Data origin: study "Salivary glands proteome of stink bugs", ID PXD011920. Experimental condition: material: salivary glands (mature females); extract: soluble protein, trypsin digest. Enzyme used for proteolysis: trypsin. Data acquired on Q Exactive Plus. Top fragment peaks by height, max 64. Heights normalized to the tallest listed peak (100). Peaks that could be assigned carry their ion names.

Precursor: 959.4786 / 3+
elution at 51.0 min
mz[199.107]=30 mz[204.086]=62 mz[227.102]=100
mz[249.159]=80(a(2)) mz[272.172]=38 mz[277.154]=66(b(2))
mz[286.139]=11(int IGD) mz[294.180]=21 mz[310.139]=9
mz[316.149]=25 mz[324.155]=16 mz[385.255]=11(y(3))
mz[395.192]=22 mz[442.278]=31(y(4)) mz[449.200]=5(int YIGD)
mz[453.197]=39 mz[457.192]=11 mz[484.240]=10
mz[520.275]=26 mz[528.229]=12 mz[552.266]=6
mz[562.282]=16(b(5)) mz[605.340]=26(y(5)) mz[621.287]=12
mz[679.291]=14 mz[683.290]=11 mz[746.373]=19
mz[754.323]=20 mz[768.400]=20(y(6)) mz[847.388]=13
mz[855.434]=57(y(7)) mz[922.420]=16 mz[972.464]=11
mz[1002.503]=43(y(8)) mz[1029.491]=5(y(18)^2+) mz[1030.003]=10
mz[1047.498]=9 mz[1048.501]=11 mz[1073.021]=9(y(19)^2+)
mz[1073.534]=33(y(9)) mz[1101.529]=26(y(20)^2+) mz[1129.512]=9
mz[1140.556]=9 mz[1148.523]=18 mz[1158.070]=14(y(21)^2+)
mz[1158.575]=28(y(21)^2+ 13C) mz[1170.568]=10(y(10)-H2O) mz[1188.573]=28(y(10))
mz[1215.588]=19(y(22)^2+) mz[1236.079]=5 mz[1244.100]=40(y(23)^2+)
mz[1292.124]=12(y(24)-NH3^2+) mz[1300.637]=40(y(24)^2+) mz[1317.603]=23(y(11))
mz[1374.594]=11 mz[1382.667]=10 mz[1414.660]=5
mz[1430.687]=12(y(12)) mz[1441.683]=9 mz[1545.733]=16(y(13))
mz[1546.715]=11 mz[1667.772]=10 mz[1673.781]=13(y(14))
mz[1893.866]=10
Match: IYIGDLGSAANKQDLEDAFSYYGPIR, probability 99%
PTMs: none; Chemical formula: C130H194N32O42; Precursor mass error: +3.9 ppm; Cleavages seen: 19 of 25; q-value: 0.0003; Observed mass: 2875.414 Da; Order not fixed by the main ion series: I1-Y2, A9-K12, P24-R26